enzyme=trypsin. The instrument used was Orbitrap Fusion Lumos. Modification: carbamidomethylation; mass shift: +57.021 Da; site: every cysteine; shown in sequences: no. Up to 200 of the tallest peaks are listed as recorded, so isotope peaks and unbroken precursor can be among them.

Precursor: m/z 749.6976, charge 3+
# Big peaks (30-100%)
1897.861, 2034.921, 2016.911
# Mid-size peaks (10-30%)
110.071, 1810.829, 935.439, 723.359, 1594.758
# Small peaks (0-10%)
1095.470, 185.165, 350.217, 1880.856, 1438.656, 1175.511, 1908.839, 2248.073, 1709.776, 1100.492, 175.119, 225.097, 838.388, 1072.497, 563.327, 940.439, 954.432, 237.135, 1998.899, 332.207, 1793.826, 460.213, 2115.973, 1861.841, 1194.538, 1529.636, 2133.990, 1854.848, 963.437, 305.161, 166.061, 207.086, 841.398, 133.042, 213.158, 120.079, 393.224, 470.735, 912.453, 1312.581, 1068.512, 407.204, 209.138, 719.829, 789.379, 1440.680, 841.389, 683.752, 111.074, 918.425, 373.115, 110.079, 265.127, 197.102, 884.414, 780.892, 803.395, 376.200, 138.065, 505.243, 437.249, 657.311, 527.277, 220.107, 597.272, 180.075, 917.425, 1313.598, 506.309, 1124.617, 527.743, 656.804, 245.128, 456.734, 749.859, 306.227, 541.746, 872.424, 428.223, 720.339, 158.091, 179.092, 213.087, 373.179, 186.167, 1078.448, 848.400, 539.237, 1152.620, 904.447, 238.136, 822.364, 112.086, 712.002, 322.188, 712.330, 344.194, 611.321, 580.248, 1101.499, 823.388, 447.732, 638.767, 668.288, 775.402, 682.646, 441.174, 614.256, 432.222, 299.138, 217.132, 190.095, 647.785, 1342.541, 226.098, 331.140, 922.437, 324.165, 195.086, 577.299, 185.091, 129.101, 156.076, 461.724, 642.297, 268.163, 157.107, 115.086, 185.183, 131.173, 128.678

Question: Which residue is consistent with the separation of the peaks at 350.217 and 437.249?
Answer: For a gap of 87.032, the match is serine (S), with residue mass 87.032.

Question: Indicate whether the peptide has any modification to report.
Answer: No modifications to list.

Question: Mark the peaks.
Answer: y16 = 1897.861, y17 = 2034.921, y17-H2O = 2016.911, immonium H = 110.071, y15 = 1810.829, y8 = 935.439, y6 = 723.359, y13 = 1594.758, y9 = 1095.470, a2 = 185.165, b3 = 350.217, y16-NH3 = 1880.856, y12 = 1438.656, y14 = 1709.776, y1 = 175.119, internal HS = 225.097, y7 = 838.388, y5 = 563.327, y16-H2O^2+ = 940.439, internal VH = 237.135, b3-H2O = 332.207, internal STDR = 460.213, y18-H2O = 2115.973, y10 = 1194.538, y18 = 2133.990, b16 = 1854.848, y2-NH3 = 305.161, internal HS-H2O = 207.086, immonium C(cam) = 133.042, b2 = 213.158, immonium F = 120.079, y3 = 393.224, internal VH-CO = 209.138, y12^2+ = 719.829, y13-NH3^2+ = 789.379, immonium H 13C = 111.074, internal CPD = 373.115, internal HS-CO = 197.102, y3-NH3 = 376.200, b4 = 437.249, b9^2+ = 527.277, y8-H2O = 917.425, y4 = 506.309, a10 = 1124.617, internal PF = 245.128, y1-NH3 = 158.091, internal PD = 213.087, internal TDR = 373.179, a2 13C = 186.167, y9-NH3 = 1078.448, y9-H2O^2+ = 539.237, b10 = 1152.620, internal VH 13C = 238.136, immonium R-NH3 = 112.086, y18^3+ = 712.002, y2 = 322.188, y18^3+ 13C = 712.330, internal PFV = 344.194, internal HSTD = 441.174, internal PDCGLA = 614.256, internal PF-CO = 217.132, internal CGL = 331.140, internal VHS = 324.165, internal PD-CO = 185.091, y1-H2O = 157.107

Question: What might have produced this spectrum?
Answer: LVHSTDRPFVCPDCGLAFR, near certain, 99%